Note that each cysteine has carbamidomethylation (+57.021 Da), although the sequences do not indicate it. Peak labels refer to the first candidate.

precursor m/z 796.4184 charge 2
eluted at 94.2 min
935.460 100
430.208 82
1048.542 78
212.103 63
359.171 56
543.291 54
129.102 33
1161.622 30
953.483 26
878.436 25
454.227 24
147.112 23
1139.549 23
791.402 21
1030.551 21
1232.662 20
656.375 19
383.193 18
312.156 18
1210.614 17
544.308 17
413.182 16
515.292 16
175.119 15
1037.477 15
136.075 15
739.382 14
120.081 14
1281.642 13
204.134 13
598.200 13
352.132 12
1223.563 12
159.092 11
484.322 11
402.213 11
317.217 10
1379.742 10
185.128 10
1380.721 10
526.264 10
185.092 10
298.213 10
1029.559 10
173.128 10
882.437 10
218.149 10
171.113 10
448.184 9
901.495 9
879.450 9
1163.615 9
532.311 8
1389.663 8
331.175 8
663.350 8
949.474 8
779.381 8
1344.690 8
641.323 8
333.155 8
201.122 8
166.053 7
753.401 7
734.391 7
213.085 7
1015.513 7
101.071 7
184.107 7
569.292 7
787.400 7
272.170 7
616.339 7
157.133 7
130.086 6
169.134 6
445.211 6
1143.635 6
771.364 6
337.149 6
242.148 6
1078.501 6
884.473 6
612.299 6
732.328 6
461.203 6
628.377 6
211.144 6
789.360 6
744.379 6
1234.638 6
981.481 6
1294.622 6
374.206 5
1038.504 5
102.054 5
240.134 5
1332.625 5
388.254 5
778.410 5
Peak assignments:
- 147.112: y1 +K
- 218.149: y2 +A
- 317.217: y3 +V
- 388.254: y4 +A
- 532.311: y6 +GS
- 663.350: y7 +M
- 734.391: y8 +A
- 791.402: y9 +G
- 878.436: y10 +S
- 935.460: y11 +G
- 1048.542: y12 +I
- 1161.622: y13 +I
- 1232.662: y14 +A
- 1379.742: y15 +F
- 212.103: b2 +PN
- 359.171: b3 +F
- 430.208: b4 +A
- 543.291: b5 +I
- 656.375: b6 +I
- 129.102: y1-H2O
- 130.086: y1-NH3
- 201.122: y2-NH3
- 413.182: b4-NH3
- 526.264: b5-NH3
- 184.107: a2
- 331.175: a3
- 402.213: a4
- 515.292: a5
- 628.377: a6
- 787.400: precursor-NH3++
- 157.133: int AI-CO
- 171.113: int IG
- 185.128: int AI
- 242.148: int AVA
- 298.213: int AII
- 333.155: int NFA
- 120.081: imm. F
Best match: PNFAIIGSGAMGSAVAK isolated at M+1 [90%]
Bonds covered: 14 of 16

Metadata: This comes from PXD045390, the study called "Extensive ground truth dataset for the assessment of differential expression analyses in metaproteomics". The digestion used trypsin. Fragmentation by HCD; spectra measured on Orbitrap Exploris 480.